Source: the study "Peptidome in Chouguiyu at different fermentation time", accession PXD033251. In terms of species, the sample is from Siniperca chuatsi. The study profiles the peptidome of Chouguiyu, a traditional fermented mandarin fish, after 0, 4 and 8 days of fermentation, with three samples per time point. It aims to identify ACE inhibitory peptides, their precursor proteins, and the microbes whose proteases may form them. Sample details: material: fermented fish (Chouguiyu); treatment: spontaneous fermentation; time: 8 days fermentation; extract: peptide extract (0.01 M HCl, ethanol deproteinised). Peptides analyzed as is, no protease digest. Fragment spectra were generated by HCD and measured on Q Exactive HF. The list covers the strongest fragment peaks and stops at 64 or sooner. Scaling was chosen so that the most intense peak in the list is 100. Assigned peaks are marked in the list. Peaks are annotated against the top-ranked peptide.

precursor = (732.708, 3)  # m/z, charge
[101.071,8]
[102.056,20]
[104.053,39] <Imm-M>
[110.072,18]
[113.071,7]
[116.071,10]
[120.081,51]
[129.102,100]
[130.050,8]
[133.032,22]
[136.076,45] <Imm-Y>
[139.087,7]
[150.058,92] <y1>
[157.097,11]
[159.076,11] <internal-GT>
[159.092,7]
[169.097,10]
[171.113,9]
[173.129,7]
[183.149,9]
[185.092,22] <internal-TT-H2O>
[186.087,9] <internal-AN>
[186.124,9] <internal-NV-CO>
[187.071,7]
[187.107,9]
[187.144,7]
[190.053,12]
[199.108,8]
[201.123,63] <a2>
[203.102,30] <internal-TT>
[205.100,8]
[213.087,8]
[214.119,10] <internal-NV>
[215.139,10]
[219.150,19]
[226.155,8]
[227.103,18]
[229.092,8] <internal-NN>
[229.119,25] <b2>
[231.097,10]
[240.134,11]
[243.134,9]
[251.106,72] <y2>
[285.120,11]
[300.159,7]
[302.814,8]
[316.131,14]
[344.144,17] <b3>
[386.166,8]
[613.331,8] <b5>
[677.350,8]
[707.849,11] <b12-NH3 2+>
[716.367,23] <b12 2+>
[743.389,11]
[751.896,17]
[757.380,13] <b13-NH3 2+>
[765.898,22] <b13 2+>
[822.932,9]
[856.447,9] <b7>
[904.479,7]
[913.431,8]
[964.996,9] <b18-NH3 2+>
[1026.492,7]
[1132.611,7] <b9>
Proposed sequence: DIDIRKDLYANNVLSGGTTM
Est. probability: 0.90
Modifications: none; Chemical formula: C93H154N26O33S; Explained intensity: 49%; Bonds covered: 9 of 19; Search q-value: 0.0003; Source protein: Skeletal muscle alpha-actin (Q6TKP3); Location: 288-307; Neutral mass: 2195.102 Da